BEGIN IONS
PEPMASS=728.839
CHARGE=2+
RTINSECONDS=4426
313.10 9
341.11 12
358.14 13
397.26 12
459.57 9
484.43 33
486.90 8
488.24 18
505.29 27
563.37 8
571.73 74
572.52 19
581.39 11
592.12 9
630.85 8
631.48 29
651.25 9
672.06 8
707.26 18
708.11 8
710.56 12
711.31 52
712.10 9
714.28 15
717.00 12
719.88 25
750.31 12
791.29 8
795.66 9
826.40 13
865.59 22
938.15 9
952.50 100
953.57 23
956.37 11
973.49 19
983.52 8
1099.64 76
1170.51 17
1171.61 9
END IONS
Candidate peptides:
#1 GNDAFSDLFSYSK(+6) | very likely, 90%
Modifications: a heavy SILAC label on K13
Explained intensity: 48%
Backbone bonds with an ion: 5 of 12
Protein match: Epsin-5 (ENT5, Q03769)
Position in protein: 396-408
Taxon: Saccharomyces cerevisiae
Order taken from the database: G1-D3, L8-K13
Peak annotations:
ion	m/z
b4-17	341.11
b4	358.14
b5-17	488.24
b5	505.29
b6	592.12
b7	707.26
b7 isotope	708.11
parent-18^2+	719.88
y6	750.31
y7	865.59
y8	952.50
y8 isotope	953.57
y9	1099.64
y10	1170.51
y10 isotope	1171.61

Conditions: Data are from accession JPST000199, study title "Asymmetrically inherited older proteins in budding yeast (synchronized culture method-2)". organism=Saccharomyces cerevisiae. The sample: run type: fraction series; material: daughter cells; time: one synchronized cell cycle from virgin G1 cells; fraction: 2. Digestion protease: trypsin. Tandem mass spectra were obtained on LTQ Orbitrap. Fragments were measured at unit resolution, so match them within 0.5 m/z.